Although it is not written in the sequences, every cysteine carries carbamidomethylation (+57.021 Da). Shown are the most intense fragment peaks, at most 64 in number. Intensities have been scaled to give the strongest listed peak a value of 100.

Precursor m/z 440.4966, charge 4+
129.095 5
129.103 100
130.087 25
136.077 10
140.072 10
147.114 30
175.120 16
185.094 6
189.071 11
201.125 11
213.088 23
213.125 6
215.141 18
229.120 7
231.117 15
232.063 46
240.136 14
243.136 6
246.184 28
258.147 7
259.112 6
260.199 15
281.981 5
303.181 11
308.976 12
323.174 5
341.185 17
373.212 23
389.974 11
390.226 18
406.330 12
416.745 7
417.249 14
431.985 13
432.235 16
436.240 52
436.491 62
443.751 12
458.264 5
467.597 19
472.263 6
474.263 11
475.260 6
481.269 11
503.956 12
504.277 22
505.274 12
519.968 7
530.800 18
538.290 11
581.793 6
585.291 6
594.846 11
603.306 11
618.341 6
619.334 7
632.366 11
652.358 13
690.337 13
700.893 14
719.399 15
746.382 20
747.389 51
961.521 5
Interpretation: KETPDKVELSKEEVK
Confidence: confident
Elemental formula: C76H131N19O28 | Precursor mass error: +9.2 ppm | Explained intensity: 50% | Precursor neutral mass: 1757.957 Da
Identified fragments:
129.10 → y1-H2O+
130.09 → y1-NH3+
147.11 → y1+
240.14 → b2-H2O+
246.18 → y2+
258.15 → b2+
341.19 → b3-H2O+
416.75 → y7++
436.24 → p-NH3++++
436.49 → p-NH3++++ M+1
458.26 → ELSK internal
467.60 → y12+++
472.26 → y8-H2O++
481.27 → y8++
504.28 → y4+
505.27 → b13+++
530.80 → y9++
538.29 → b14+++
594.85 → y10++
632.37 → y5+
652.36 → y11++
700.89 → y12++
719.40 → y6+
961.52 → y8+

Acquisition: In terms of species, the sample is from Homo sapiens. Fragmentation technique: HCD.